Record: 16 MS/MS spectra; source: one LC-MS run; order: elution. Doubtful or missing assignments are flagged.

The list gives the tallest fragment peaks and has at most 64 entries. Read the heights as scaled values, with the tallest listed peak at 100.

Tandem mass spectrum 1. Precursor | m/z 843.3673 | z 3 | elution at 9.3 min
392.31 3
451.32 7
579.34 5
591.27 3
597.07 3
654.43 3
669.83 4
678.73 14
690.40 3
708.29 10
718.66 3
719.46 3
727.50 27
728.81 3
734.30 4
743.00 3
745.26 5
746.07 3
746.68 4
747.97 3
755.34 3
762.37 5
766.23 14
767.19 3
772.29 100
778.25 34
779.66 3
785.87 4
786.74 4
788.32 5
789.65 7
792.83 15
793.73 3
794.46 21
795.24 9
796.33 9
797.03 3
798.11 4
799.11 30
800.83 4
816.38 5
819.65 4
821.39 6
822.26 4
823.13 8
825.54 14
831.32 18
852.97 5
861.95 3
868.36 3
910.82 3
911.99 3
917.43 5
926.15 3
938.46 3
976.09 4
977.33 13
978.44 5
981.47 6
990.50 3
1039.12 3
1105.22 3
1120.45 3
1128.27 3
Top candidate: (+304.21)-SPTSGSSS(+79.97)PHNS(+79.97)DDEQK(+304.21) (confidence 65%); alternatively (+304.21)-SPTSGSS(+79.97)SPHNS(+79.97)DDEQK(+304.21) (confidence 20%)
Interpreted peaks, assuming the first: [(451.32, "y1 +K(+304.21)"), (579.34, "y2 +Q"), (708.29, "y3 +E"), (938.46, "y5 +DD"), (678.73, "y8 2+ +HNS(+79.97)"), (727.50, "y9 2+ +P"), (392.31, "b1 +(+304.21)-S"), (734.30, "b5"), (821.39, "b6 +S"), (910.82, "b14 2+"), (690.40, "y3-H2O"), (861.95, "b14-H3PO4 2+"), (990.50, "b16-H3PO4 2+"), (822.26, "b6 13C")]

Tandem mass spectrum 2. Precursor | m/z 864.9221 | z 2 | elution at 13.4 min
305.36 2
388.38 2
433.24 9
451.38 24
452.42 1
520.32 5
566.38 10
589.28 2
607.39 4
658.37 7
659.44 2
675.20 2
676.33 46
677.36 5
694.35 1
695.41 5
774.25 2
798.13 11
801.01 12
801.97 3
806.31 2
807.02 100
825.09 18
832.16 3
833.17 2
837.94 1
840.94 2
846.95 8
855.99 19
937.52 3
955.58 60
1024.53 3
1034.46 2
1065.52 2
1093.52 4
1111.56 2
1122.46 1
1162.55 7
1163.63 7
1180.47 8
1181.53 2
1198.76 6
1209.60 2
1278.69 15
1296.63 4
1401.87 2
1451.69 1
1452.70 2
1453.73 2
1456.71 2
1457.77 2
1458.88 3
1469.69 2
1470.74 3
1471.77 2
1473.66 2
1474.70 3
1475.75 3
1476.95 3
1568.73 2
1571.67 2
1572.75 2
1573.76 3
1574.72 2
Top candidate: (+304.21)-QSSS(+79.97)PYEDK(+304.21) (confidence 99%)
Interpreted peaks: [(451.38, "y1 +K(+304.21)"), (566.38, "y2 +D"), (695.41, "y3 +E"), (955.58, "y5 +PY"), (1296.63, "y8 +SSS(+79.97)"), (433.24, "b1 +(+304.21)-Q"), (520.32, "b2 +S"), (607.39, "b3 +S"), (1034.46, "b6 +S(+79.97)PY"), (1163.63, "b7 +E"), (937.52, "y5-H2O"), (1024.53, "y6-H3PO4"), (1111.56, "y7-H3PO4"), (1198.76, "y8-H3PO4"), (676.33, "b4-H3PO4"), (1065.52, "b7-H3PO4"), (1180.47, "b8-H3PO4"), (1278.69, "b8 or y8-H2O"), (855.99, "prec-H2O 2+"), (452.42, "y1 13C"), (1181.53, "b8-H3PO4 13C")]

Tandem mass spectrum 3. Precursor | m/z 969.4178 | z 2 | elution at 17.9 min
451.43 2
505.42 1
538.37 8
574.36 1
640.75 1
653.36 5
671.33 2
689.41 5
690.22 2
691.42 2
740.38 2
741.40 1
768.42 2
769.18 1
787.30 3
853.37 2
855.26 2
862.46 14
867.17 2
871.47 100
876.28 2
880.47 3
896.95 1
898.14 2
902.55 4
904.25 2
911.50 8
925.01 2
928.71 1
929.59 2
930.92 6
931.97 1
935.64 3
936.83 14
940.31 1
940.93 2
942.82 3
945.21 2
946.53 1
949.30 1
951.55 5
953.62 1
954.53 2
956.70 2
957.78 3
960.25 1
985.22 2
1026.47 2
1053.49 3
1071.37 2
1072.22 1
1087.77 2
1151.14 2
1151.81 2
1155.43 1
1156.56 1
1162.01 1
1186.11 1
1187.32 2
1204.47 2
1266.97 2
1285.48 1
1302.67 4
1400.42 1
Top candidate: (+304.21)-SLS(+79.97)DS(+79.97)ESDDSK(+304.21) (confidence 65%); alternatively (+304.21)-S(+79.97)LSDS(+79.97)ESDDSK(+304.21) (confidence 25%); alternatively (+304.21)-SLS(+79.97)DSES(+79.97)DDSK(+304.21) (confidence 5%)
Interpreted peaks, assuming the first: [(451.43, "y1 +K(+304.21)"), (538.37, "y2 +S"), (653.36, "y3 +D"), (787.30, "b4"), (1053.49, "y7-H3PO4"), (574.36, "b3-H3PO4"), (689.41, "b4-H3PO4"), (1302.67, "b9-H3PO4"), (690.22, "b4-H3PO4 13C")]

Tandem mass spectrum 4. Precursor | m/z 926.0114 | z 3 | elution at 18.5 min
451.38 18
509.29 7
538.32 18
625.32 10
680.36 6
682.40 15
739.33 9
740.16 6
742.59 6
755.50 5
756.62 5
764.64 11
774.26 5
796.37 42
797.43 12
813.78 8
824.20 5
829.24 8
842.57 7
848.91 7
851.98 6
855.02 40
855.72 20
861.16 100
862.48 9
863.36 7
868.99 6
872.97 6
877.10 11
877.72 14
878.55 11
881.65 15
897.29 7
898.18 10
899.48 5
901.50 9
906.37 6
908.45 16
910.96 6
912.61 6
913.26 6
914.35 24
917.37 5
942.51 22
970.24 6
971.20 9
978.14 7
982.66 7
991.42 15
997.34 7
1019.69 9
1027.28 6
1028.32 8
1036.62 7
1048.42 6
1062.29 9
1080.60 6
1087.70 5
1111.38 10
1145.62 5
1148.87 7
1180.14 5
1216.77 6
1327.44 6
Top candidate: (+42.01)-MHGHGGYDS(+79.97)DFS(+79.97)DDEQGGGSSK(+304.21) (confidence 80%); alternatively (+42.01)-MHGHGGY(+79.97)DS(+79.97)DFSDDEQGGGSSK(+304.21) (confidence 10%); alternatively (+42.01)-MHGHGGY(+79.97)DSDFS(+79.97)DDEQGGGSSK(+304.21) (confidence 10%)
Interpreted peaks, assuming the first: [(451.38, "y1 +K(+304.21)"), (538.32, "y2 +S"), (625.32, "y3 +S"), (682.40, "y4 +G"), (739.33, "y5 +G"), (796.37, "y6 +G"), (897.29, "b8"), (862.48, "b14 2+"), (1019.69, "b17 2+ +EQG"), (877.72, "b15-H3PO4 2+"), (970.24, "b17-H3PO4 2+"), (1027.28, "b19-H3PO4 2+"), (740.16, "y5 13C"), (797.43, "y6 13C")]

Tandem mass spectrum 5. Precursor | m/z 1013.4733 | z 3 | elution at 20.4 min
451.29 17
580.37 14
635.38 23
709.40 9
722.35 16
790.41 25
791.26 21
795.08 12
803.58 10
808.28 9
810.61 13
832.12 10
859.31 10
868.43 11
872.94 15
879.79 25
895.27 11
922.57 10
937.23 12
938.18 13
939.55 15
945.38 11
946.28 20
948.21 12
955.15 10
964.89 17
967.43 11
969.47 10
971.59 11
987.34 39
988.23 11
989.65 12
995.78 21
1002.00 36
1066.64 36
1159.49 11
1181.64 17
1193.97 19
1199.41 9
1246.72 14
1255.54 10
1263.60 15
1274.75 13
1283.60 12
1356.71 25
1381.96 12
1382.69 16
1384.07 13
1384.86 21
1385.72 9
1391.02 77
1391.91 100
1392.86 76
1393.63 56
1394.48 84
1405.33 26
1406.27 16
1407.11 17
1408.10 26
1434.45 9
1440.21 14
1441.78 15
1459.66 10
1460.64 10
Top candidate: (+304.21)-HEAPSS(+79.97)PLAGQPC(+57.02)GDDQNASPSK(+304.21) (confidence 80%); alternatively (+304.21)-HEAPSSPLAGQPC(+57.02)GDDQNAS(+79.97)PSK(+304.21) (confidence 10%)
Interpreted peaks, assuming the first: [(451.29, "y1 +K(+304.21)"), (635.38, "y3 +PS"), (722.35, "y4 +S"), (790.41, "y12 2+"), (1199.41, "y20 2+"), (1274.75, "b9"), (1459.66, "b11 +GQ"), (859.31, "b13 2+ +PC(+57.02)"), (945.38, "b15 2+ +GD"), (1066.64, "b17 2+ +DQ"), (1159.49, "b19 2+ +NA"), (1460.64, "b11 13C")]

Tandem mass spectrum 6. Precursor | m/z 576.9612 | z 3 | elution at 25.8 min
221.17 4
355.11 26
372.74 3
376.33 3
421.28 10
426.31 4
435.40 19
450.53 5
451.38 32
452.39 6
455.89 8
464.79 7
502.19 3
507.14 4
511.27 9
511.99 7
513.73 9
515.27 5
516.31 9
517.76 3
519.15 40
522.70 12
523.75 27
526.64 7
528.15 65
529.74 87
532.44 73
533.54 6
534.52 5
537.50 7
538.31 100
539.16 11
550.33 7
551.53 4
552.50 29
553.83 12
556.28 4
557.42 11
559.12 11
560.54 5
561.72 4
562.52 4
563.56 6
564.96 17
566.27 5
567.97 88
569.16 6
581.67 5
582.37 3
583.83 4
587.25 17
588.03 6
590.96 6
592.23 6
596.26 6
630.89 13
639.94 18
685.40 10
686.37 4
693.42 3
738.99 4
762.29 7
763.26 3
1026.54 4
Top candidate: (+304.21)-ASETS(+79.97)PSFSK(+304.21) (confidence 90%)
Interpreted peaks: [(451.38, "y1 +K(+304.21)"), (538.31, "y2 +S"), (685.40, "y3 +F"), (519.15, "y6 2+ +S(+79.97)PS"), (376.33, "b1 +(+304.21)-A"), (592.23, "b3 +SE"), (693.42, "b4 +T"), (522.70, "b7 2+ +S(+79.97)PS"), (596.26, "b8 2+ +F"), (639.94, "b9 2+ +S"), (762.29, "b5-H3PO4"), (513.73, "b7-H2O 2+"), (587.25, "b8-H2O 2+"), (590.96, "b9-H3PO4 2+"), (630.89, "b9-H2O 2+"), (435.40, "y5 2+ or a2"), (452.39, "y1 13C"), (539.16, "y2 13C"), (686.37, "y3 13C"), (763.26, "b5-H3PO4 13C")]

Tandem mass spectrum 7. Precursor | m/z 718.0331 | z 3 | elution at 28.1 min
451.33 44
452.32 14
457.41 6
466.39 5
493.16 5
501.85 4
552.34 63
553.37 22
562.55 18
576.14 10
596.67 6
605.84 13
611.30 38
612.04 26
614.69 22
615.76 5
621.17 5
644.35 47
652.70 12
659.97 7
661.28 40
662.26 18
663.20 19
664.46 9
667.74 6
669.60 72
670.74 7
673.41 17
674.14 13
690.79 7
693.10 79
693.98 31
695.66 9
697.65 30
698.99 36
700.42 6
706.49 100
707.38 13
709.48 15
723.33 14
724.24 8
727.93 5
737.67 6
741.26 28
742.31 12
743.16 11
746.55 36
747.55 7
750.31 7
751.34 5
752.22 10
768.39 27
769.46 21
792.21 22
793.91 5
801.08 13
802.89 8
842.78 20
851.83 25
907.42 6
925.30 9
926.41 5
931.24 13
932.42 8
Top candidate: (+304.21)-S(+79.97)PTAPSPQAYSETK(+304.21) (confidence 55%); alternatively (+304.21)-SPTAPS(+79.97)PQAYSETK(+304.21) (confidence 40%)
Interpreted peaks, assuming the first: [(451.33, "y1 +K(+304.21)"), (552.34, "y2 +T"), (768.39, "y4 +SE"), (614.69, "y8 2+"), (706.49, "y10 2+ +PS"), (741.26, "b4"), (925.30, "b6 +PS"), (611.30, "b9 2+ +PQA"), (693.10, "b10 2+ +Y"), (801.08, "b12 2+ +SE"), (750.31, "y4-H2O"), (723.33, "b4-H2O"), (907.42, "b6-H2O"), (562.55, "b9-H3PO4 2+"), (452.32, "y1 13C"), (553.37, "y2 13C"), (724.24, "b4-H2O 13C"), (742.31, "b4 13C"), (926.41, "b6 13C")]

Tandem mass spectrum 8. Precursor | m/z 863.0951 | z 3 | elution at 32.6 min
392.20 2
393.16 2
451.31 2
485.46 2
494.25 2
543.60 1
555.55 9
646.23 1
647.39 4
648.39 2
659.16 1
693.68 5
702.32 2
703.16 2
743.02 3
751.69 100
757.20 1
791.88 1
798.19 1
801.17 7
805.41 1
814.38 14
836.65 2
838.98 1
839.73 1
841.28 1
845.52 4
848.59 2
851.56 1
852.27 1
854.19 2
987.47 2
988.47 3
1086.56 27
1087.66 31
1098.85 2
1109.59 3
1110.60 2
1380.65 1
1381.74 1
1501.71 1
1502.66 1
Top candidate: (+304.21)-SPPDQSAVPNT(+79.97)PPST(+79.97)PVK(+304.21) (confidence 70%); alternatively (+304.21)-SPPDQSAVPNT(+79.97)PPS(+79.97)TPVK(+304.21) (confidence 25%)
Interpreted peaks, assuming the first: [(647.39, "y3 +PVK(+304.21)"), (1109.59, "y7"), (555.55, "y7 2+"), (1501.71, "y10 +PNT(+79.97)"), (751.69, "y10 2+"), (801.17, "y11 2+ +V"), (1098.85, "y17 2+"), (987.47, "b7"), (1086.56, "b8 +V"), (693.68, "y9-H2O 2+"), (1380.65, "b11-H3PO4"), (648.39, "y3 13C"), (1110.60, "y7 13C")]

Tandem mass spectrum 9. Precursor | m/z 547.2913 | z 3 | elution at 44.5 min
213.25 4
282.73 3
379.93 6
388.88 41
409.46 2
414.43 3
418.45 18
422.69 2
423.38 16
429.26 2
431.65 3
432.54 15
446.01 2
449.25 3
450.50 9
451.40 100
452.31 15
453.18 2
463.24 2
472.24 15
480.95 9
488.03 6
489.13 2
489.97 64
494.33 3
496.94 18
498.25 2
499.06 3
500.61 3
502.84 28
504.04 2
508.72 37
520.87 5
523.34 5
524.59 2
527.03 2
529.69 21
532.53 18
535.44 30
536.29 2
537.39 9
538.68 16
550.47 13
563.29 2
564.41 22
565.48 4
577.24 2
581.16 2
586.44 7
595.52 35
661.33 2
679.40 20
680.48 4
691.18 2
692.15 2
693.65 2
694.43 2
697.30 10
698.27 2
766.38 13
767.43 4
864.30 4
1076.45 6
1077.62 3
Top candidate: (+304.21)-GSTFS(+79.97)PDLK(+304.21) (confidence 99%)
Interpreted peaks: [(451.40, "y1 +K(+304.21)"), (564.41, "y2 +L"), (282.73, "y2 2+"), (679.40, "y3 +D"), (388.88, "y4 2+ +P"), (449.25, "b2 +(+304.21)-GS"), (550.47, "b3 +T"), (697.30, "b4 +F"), (864.30, "b5 +S(+79.97)"), (1076.45, "b7 +PD"), (538.68, "b7 2+"), (595.52, "b8 2+ +L"), (661.33, "y3-H2O"), (423.38, "y5-H3PO4 2+"), (496.94, "y6-H3PO4 2+"), (766.38, "b5-H3PO4"), (489.97, "b7-H3PO4 2+"), (529.69, "b7-H2O 2+"), (586.44, "b8-H2O 2+"), (432.54, "b6-H3PO4 2+ or b5 2+"), (472.24, "y5 2+ or b6-H2O 2+"), (452.31, "y1 13C"), (565.48, "y2 13C"), (680.48, "y3 13C"), (698.27, "b4 13C"), (767.43, "b5-H3PO4 13C"), (1077.62, "b7 13C")]

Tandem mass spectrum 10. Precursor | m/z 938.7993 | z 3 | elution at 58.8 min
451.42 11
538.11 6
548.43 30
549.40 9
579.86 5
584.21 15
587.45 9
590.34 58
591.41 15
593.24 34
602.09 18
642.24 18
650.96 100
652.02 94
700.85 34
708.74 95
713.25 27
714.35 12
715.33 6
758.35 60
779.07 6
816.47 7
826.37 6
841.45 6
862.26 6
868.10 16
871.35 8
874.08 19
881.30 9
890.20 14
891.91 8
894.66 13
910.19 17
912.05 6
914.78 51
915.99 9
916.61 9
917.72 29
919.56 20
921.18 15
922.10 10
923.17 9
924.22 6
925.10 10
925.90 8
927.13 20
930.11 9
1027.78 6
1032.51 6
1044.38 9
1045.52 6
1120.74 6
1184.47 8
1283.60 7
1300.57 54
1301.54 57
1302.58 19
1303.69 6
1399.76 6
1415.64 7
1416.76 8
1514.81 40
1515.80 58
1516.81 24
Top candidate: (+304.21)-DVAPPMEEEIVPGNDTTS(+79.97)PK(+304.21) (confidence 95%)
Interpreted peaks: [(451.42, "y1 +K(+304.21)"), (548.43, "y2 +P"), (816.47, "y4 +TS(+79.97)"), (1032.51, "y6 +DT"), (1300.57, "y9 +PGN"), (650.96, "y9 2+"), (1399.76, "y10 +V"), (590.34, "b3 +(+304.21)-DVA"), (587.45, "b8 2+"), (1415.64, "b10 +EI"), (708.74, "b10 2+"), (1514.81, "b11 +V"), (758.35, "b11 2+"), (891.91, "b14 2+ +PGN"), (1283.60, "y9-NH3"), (602.09, "y9-H3PO4 2+ or y8 2+"), (549.40, "y2 13C"), (591.41, "b3 13C")]

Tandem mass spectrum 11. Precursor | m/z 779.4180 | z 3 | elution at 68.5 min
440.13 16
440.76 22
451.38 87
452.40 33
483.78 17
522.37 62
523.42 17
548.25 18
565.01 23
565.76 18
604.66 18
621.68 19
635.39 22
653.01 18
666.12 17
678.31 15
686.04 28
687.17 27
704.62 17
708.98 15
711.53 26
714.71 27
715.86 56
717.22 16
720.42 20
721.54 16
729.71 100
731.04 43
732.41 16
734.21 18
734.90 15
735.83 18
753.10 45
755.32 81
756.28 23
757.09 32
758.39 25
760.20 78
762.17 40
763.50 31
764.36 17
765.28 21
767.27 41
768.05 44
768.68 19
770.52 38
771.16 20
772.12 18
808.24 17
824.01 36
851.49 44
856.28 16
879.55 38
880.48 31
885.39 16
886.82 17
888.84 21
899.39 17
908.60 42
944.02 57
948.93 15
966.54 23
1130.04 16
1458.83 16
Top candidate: (+304.21)-TTS(+79.97)PTQELQSPFLAK(+304.21) (confidence 75%); alternatively (+304.21)-TTSPT(+79.97)QELQSPFLAK(+304.21) (confidence 10%); alternatively (+304.21)-TT(+79.97)SPTQELQSPFLAK(+304.21) (confidence 10%)
Interpreted peaks, assuming the first: [(451.38, "y1 +K(+304.21)"), (522.37, "y2 +A"), (635.39, "y3 +L"), (879.55, "y5 +PF"), (966.54, "y6 +S"), (483.78, "y6 2+"), (548.25, "y7 2+ +Q"), (604.66, "y8 2+ +L"), (621.68, "b8 2+"), (686.04, "b9 2+ +Q"), (729.71, "b10 2+ +S"), (851.49, "b12 2+ +PF"), (720.42, "b10-H2O 2+"), (452.40, "y1 13C"), (523.42, "y2 13C")]

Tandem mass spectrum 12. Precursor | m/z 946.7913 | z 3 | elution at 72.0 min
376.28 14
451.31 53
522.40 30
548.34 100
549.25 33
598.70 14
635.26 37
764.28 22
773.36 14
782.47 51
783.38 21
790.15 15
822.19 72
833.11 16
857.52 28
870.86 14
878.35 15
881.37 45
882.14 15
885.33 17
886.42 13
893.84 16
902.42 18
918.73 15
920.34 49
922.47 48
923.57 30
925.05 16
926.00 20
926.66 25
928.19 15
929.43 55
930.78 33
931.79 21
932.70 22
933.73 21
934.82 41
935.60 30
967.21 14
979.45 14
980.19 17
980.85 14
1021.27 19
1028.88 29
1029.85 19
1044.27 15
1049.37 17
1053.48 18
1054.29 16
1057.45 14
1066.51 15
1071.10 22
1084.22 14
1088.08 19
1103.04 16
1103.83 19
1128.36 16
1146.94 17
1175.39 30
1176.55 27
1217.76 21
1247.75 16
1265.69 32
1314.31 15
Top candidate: (+304.21)-AELGNS(+79.97)GDWSQIADEVM(+15.99)SPK(+304.21) (confidence 75%); alternatively (+304.21)-AELGNSGDWS(+79.97)QIADEVM(+15.99)SPK(+304.21) (confidence 15%)
Interpreted peaks, assuming the first: [(451.31, "y1 +K(+304.21)"), (548.34, "y2 +P"), (635.26, "y3 +S"), (782.47, "y4 +M(+15.99)"), (881.37, "y5 +V"), (376.28, "b1 +(+304.21)-A"), (1128.36, "b8"), (822.19, "b12 2+"), (857.52, "b13 2+ +A"), (979.45, "b15 2+ +DE"), (1028.88, "b16 2+ +V"), (930.78, "b15-H3PO4 2+"), (980.19, "b16-H3PO4 2+"), (1053.48, "b17-H3PO4 2+"), (549.25, "y2 13C"), (783.38, "y4 13C")]

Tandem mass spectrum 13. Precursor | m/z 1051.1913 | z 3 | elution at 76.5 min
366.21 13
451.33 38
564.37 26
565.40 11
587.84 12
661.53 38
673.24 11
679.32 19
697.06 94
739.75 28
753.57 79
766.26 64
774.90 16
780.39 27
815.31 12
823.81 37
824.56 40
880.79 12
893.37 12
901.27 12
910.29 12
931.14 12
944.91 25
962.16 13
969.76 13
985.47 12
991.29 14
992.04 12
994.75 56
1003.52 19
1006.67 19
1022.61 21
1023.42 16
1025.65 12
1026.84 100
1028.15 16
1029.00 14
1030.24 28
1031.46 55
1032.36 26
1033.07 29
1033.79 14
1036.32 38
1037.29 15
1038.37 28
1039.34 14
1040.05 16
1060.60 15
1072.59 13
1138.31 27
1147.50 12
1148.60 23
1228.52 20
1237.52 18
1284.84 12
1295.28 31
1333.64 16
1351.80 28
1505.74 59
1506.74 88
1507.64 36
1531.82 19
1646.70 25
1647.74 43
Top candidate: (+304.21)-HNLFEDNM(+15.99)ALPSESVSS(+79.97)LTDLK(+304.21) (confidence 55%); alternatively (+304.21)-HNLFEDNM(+15.99)ALPSESVS(+79.97)SLTDLK(+304.21) (confidence 40%)
Interpreted peaks, assuming the first: [(451.33, "y1 +K(+304.21)"), (564.37, "y2 +L"), (679.32, "y3 +D"), (780.39, "y4 +T"), (893.37, "y5 +L"), (1147.50, "y7 +SS(+79.97)"), (1333.64, "y9 +SV"), (1646.70, "y12 +PSE"), (823.81, "y12 2+"), (880.79, "y13 2+ +L"), (587.84, "b7 2+"), (661.53, "b8 2+ +M(+15.99)"), (697.06, "b9 2+ +A"), (1505.74, "b10 +L"), (753.57, "b10 2+"), (910.29, "b13 2+ +PSE"), (1237.52, "b19 2+"), (1148.60, "y8-H3PO4"), (1060.60, "y6 or b6"), (565.40, "y2 13C")]

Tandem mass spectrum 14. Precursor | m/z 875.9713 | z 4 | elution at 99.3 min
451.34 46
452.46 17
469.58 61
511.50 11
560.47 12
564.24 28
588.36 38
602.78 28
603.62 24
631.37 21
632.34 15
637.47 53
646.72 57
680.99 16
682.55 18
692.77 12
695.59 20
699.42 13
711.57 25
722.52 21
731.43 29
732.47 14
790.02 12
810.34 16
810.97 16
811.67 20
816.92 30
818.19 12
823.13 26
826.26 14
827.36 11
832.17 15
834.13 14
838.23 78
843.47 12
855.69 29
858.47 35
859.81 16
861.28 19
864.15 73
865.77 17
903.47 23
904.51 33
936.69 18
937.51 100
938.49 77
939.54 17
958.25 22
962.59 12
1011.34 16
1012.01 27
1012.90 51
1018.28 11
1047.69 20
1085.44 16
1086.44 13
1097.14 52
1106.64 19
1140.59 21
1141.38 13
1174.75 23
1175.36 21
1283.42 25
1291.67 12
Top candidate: (+304.21)-VSASPPPVTAST(+79.97)PAQFTSVSPAVPEFLK(+304.21) (confidence 25%); alternatively (+304.21)-VSAS(+79.97)PPPVTASTPAQFTSVSPAVPEFLK(+304.21) (confidence 20%); alternatively (+304.21)-VSASPPPVTAS(+79.97)TPAQFTSVSPAVPEFLK(+304.21) (confidence 15%); alternatively (+304.21)-VSASPPPVTASTPAQFTSVS(+79.97)PAVPEFLK(+304.21) (confidence 10%)
Interpreted peaks, assuming the first: [(451.34, "y1 +K(+304.21)"), (564.24, "y2 +L"), (711.57, "y3 +F"), (937.51, "y5 +PE"), (469.58, "y5 2+"), (1291.67, "y9"), (646.72, "y9 2+"), (843.47, "b6"), (1140.59, "b9 +PVT"), (1012.90, "b17 2+"), (631.37, "b4-H2O"), (452.46, "y1 13C")]

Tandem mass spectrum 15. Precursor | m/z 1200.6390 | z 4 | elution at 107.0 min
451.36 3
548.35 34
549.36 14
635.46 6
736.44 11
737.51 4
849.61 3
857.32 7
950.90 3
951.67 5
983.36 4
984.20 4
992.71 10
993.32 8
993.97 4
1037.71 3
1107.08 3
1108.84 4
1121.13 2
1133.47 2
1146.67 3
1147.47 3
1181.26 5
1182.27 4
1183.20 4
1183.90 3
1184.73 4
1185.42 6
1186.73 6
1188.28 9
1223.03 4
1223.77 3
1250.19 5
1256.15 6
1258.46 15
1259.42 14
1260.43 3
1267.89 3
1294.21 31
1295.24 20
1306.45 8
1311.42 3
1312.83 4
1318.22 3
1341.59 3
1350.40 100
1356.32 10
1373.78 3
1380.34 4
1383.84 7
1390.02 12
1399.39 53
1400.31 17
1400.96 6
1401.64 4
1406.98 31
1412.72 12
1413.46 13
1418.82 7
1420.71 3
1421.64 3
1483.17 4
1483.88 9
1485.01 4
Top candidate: (+304.21)-K(+304.21)GEDLDFWLSTTPPPAAAPIPAPS(+79.97)TEELAASTITSPK(+304.21) (confidence 45%); alternatively (+304.21)-K(+304.21)GEDLDFWLSTTPPPAAAPIPAPST(+79.97)EELAASTITSPK(+304.21) (confidence 15%); alternatively (+304.21)-K(+304.21)GEDLDFWLSTT(+79.97)PPPAAAPIPAPSTEELAASTITSPK(+304.21) (confidence 15%); alternatively (+304.21)-K(+304.21)GEDLDFWLSTTPPPAAAPIPAPSTEELAAS(+79.97)TITSPK(+304.21) (confidence 10%)
Interpreted peaks, assuming the first: [(451.36, "y1 +K(+304.21)"), (548.35, "y2 +P"), (635.46, "y3 +S"), (736.44, "y4 +T"), (849.61, "y5 +I"), (1037.71, "y7 +ST"), (1399.39, "y25 2+"), (1406.98, "b21 2+"), (992.71, "b12-H2O 2+"), (549.36, "y2 13C")]

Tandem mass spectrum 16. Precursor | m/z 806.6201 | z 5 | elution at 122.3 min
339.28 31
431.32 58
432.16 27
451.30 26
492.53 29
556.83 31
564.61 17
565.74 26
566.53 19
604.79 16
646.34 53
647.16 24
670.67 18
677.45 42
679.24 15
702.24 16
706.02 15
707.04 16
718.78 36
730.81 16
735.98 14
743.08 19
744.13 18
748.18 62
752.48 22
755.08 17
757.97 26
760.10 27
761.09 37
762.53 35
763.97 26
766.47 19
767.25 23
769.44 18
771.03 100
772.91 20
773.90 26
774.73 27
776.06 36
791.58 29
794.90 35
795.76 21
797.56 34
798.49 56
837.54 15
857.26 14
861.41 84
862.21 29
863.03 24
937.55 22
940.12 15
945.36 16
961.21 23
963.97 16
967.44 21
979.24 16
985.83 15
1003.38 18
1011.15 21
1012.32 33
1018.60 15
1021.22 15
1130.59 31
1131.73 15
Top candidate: (+304.21)-ILDPNSGEPAPVLSS(+79.97)PTPTDLSTFLSFPSPEK(+304.21) (confidence 40%); alternatively (+304.21)-ILDPNSGEPAPVLSSPT(+79.97)PTDLSTFLSFPSPEK(+304.21) (confidence 20%); alternatively (+304.21)-ILDPNSGEPAPVLS(+79.97)SPTPTDLSTFLSFPSPEK(+304.21) (confidence 10%); alternatively (+304.21)-ILDPNSGEPAPVLSSPTPTDLS(+79.97)TFLSFPSPEK(+304.21) (confidence 10%)
Interpreted peaks, assuming the first: [(451.30, "y1 +K(+304.21)"), (677.45, "y3 +PE"), (339.28, "y3 2+"), (861.41, "y5 +PS"), (431.32, "y5 2+"), (604.79, "y8 2+ +LSF"), (646.34, "b3 +(+304.21)-ILD"), (1130.59, "b8"), (647.16, "b3 13C"), (862.21, "y5 13C"), (1131.73, "b8 13C")]

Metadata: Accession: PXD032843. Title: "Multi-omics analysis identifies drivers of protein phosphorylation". Source species: Mus musculus. Experimental condition: strain: Collaborative Cross strains (mixed in multiplex); material: kidney; treatment: fasted 6 hours; extract: Fe-NTA phosphopeptide enrichment; multiplexed samples: male and female mice of 58 Collaborative Cross strains plus pooled reference. The peptides come from proteins digested with Lys-C. Acquired with CID fragmentation. Fragment m/z values are accurate only to about 0.5.